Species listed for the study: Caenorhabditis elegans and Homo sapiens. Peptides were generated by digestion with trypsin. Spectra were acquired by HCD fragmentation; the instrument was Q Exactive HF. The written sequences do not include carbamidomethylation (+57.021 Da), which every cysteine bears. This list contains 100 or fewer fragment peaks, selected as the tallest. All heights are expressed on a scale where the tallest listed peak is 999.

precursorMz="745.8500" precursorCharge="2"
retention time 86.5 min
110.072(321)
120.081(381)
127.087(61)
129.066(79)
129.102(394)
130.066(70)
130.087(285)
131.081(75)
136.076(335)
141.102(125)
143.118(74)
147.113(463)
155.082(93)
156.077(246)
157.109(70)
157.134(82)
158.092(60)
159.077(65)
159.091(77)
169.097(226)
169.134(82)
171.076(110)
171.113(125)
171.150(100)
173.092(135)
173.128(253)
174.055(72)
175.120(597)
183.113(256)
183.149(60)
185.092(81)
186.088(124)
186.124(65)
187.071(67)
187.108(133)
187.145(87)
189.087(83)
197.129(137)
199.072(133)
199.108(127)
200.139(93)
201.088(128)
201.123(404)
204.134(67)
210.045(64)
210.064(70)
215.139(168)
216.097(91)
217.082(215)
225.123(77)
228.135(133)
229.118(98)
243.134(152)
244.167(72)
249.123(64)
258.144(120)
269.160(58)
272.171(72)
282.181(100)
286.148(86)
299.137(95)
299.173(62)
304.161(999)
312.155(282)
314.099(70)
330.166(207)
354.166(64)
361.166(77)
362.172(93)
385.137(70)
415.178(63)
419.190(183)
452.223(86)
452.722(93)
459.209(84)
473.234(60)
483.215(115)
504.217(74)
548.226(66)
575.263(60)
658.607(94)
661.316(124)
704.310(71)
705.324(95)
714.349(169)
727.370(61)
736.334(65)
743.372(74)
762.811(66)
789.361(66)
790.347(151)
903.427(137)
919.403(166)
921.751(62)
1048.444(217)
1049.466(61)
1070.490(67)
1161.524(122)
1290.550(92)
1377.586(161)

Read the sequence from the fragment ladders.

Taking the precursor at m/z 745.8500 with its charge of 2+, we get a neutral mass of 1489.685 Da.

y series from the C-terminal end, starting value H2O + H+ (19.018):
y1 175.120: +156.102 = R
y2 304.161: +129.041 = E
y3 419.190: +115.029 = maybe D
y4 548.226: +129.036 = E
y5 661.316: +113.090 = L/I
y6 790.347: +129.031 = E
y7 919.403: +129.056 = E
y8 1048.444: +129.041 = E
y9 1161.524: +113.080 = L/I
y10 1290.550: +129.026 = E
y11 1377.586: +87.036 = S
From the last y ion to the whole peptide (MH+): 113.11 = L/I

b ions, from the N-terminus, starting at a proton (1.007):
b2 201.123: +200.116 = possibly L/I + S, or T + V
b3 330.166: +129.043 = E

That gives LSELEEELE(115.029 Da)ER; these steps do not settle the rest. Any L could be I.

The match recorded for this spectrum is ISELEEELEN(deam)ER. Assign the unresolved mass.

115.029 Da is N(deam), whose residues add up to 115.027.
Calculated mass 1489.678 Da; observed 1489.685 Da.

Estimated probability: 99%
Peak identities:
ion	m/z
y2	304.161
y1	175.120
b2	201.123
b3-H2O	312.155
b2-H2O	183.113
a2	173.128
y8	1048.444
b3	330.166
y3	419.190
y7	919.403
y11	1377.586
y6	790.347
y5	661.316
y9	1161.524
y10	1290.550
y2-H2O	286.148
internal-SELE	459.209
y1-H2O	157.109
y4	548.226
y1-NH3	158.092